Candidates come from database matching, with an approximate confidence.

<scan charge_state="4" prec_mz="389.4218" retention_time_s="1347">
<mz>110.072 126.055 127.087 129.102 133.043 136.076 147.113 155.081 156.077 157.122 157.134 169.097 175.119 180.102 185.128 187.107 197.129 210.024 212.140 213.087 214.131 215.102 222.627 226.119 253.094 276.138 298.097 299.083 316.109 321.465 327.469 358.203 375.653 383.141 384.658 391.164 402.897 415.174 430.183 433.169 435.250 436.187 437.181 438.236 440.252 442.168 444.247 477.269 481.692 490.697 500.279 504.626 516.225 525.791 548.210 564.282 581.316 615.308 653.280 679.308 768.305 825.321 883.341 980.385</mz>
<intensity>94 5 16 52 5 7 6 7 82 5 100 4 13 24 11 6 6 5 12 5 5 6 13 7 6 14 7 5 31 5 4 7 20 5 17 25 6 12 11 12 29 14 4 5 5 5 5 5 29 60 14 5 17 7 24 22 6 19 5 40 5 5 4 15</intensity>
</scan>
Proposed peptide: AIM[+15.9949]KDPDDHTVC[+57.0215]H
Reliability: 99%
PTMs: oxidation on M3 and carbamidomethylation on C12
Backbone bonds with an ion: 10 of 12
From protein: NADH-cytochrome b5 reductase 3 (CYB5R3, P00387)
Taxon: Homo sapiens
Observed mass: 1553.658 Da
Order not shown by the fragments: A1-I2, M3-K4
Ions assigned:
- 110.072: immonium H
- 133.043: immonium C(cam)
- 156.077: y1
- 157.134: a2
- 185.128: b2
- 213.087: int. DP
- 253.094: int. DH
- 276.138: int. M[+15.9949]K
- 298.097: y2-18
- 316.109: y2
- 327.469: y8(3+)
- 375.653: y6-18(2+)
- 384.658: y6(2+)
- 391.164: int. M[+15.9949]KD
- 415.174: y3
- 433.169: y7-18(2+)
- 442.168: y7(2+)
- 481.692: y8-18(2+)
- 490.697: y8(2+)
- 516.225: y4
- 548.210: y9(2+)
- 653.280: y5
- 768.305: y6
- 883.341: y7
- 980.385: y8

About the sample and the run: The biological source of the sample is Homo sapiens. Conditions of this sample: material: lung tissue; clinical group: lung adenocarcinoma tumor; method: nanoLC-MS/MS, Q Exactive Plus, data-dependent, label-free. The fragmentation method was HCD.